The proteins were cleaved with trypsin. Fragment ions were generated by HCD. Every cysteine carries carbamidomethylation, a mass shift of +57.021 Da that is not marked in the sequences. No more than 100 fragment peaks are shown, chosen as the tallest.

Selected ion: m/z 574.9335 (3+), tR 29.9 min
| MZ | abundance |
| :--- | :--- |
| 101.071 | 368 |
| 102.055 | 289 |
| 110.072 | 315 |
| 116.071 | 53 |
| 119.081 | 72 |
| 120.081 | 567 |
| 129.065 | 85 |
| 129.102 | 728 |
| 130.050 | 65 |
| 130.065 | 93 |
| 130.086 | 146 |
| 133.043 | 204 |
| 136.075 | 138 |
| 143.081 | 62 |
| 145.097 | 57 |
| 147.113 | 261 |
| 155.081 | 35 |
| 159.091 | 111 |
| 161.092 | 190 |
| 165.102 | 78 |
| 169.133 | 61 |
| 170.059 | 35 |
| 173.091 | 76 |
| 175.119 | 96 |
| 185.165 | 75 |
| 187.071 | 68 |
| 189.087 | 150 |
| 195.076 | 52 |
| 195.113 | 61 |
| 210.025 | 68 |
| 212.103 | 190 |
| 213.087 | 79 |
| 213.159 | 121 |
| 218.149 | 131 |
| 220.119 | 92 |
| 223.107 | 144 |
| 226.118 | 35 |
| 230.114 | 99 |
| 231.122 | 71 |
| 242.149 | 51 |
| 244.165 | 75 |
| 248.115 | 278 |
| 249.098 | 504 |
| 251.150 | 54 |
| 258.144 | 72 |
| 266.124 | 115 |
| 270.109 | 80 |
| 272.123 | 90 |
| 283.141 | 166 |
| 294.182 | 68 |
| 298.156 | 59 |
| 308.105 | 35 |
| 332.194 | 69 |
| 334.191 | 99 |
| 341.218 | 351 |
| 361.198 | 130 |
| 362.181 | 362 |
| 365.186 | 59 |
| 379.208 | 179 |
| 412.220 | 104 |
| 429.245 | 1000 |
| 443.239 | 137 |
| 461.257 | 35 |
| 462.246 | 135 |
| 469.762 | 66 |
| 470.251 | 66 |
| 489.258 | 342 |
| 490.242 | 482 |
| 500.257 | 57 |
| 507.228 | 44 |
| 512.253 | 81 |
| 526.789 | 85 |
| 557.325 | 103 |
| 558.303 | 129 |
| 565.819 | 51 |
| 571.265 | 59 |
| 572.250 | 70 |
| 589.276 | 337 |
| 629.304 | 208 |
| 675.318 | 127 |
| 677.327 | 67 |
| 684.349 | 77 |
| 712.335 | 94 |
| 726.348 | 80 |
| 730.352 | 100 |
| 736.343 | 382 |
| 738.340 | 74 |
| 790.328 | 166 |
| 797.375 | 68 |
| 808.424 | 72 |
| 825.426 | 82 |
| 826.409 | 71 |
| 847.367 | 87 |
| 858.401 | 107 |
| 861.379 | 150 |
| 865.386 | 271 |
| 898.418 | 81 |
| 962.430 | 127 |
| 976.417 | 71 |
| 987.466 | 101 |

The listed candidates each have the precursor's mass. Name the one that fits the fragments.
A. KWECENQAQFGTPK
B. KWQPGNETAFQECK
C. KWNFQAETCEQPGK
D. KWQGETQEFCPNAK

Option D. Matches (b and y ions) = 2 for A, 2 for B, 2 for C and 11 for D.

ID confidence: firm, 99%
Explained peaks: 429.245 = y4, 129.102 = y1-H2O, 120.081 = imm F, 736.343 = y6, 101.071 = imm Q, 589.276 = y5, 102.055 = imm E, 865.386 = y7, 147.113 = y1, 629.304 = b5, 133.043 = imm C(cam), 283.141 = int. PNA, 130.086 = y1-NH3, 443.239 = b3, 218.149 = y2, 159.091 = imm W, 412.220 = y4-NH3, 730.352 = b6, 712.335 = b6-H2O, 976.417 = y8-NH3, 572.250 = y5-NH3, 332.194 = y3, 298.156 = b2-NH3, 500.257 = b4